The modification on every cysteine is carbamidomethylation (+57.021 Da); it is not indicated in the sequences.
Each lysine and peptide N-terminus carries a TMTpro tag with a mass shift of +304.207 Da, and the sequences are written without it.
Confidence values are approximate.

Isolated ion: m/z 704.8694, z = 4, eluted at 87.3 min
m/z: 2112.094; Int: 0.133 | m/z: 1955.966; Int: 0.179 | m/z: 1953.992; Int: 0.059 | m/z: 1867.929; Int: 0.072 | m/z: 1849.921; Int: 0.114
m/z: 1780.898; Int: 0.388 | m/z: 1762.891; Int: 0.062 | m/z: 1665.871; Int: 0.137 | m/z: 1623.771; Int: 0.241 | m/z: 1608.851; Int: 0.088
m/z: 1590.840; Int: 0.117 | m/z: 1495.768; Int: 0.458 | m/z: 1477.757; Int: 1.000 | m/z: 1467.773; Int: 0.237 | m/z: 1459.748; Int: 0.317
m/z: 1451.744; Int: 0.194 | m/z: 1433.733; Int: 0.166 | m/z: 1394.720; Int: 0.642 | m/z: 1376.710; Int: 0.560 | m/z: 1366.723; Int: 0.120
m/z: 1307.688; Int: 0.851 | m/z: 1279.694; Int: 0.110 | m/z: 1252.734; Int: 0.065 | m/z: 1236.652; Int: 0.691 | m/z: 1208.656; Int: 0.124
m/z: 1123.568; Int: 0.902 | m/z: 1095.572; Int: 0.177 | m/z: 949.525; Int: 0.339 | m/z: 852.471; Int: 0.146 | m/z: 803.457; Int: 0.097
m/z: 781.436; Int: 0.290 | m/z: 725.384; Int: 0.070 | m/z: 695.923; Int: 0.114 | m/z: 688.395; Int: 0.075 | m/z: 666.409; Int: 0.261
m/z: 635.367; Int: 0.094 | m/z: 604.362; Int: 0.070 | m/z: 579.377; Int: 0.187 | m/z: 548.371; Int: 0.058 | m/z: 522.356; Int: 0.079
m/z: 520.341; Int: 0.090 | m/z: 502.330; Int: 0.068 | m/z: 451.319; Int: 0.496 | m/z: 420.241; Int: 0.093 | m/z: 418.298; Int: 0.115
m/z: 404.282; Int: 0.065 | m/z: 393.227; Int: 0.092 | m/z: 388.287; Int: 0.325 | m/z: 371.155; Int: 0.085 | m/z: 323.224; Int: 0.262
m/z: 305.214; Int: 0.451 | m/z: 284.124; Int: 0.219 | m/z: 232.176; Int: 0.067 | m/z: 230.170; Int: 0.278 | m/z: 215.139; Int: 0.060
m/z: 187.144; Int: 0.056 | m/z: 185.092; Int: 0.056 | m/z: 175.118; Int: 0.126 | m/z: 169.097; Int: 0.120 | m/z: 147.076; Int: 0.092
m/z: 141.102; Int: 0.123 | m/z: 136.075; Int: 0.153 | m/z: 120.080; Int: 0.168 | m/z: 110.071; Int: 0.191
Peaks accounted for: y1 +Q (147.076); y2 +K (579.377); y3 +S (666.409); y4 +D (781.436); y5 +A (852.471); y6 +P (949.525); b1 +D (420.241); b7 (1123.568); b8 +I (1236.652); b9 +A (1307.688); b10 +S (1394.720); b11 +T (1495.768); b12 +L (1608.851); b13 +G (1665.871); b14 +D (1780.898); b15 +S (1867.929); b10-H2O (1376.710); b11-H2O (1477.757); b12-H2O (1590.840); b14-H2O (1762.891); b15-H2O (1849.921); a7 (1095.572); a8 (1208.656); a9 (1279.694); a10 (1366.723); a11 (1467.773); internal PA-CO (141.102); internal PA (169.097); internal PS (185.092); internal TL-CO (187.144); internal TL (215.139); internal PAD (284.124); internal DSPA (371.155); internal SK-H2O (502.330); internal SK (520.341); internal DSK (635.367); internal PADSK (803.457); immonium F (120.080); whole tag (305.214)
Rank 1: DRPSFSEIASTLGDSPADSKQ
Posterior probability: 0.99
Mods: only the fixed ones
Chemical formula: C108[13C]14H196N28[15N]4O43
Cleavages seen: 15 of 20
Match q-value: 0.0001
Neutral mass: 2815.448 Da
Stretches of unproven order: R2-E7

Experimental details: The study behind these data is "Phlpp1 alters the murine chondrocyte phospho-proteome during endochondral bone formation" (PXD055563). The material is from Mus musculus. The sample: material: chondrocytes; extract: total protein (unenriched); fraction: 12. Digested with trypsin. The instrument used was Orbitrap Fusion Lumos.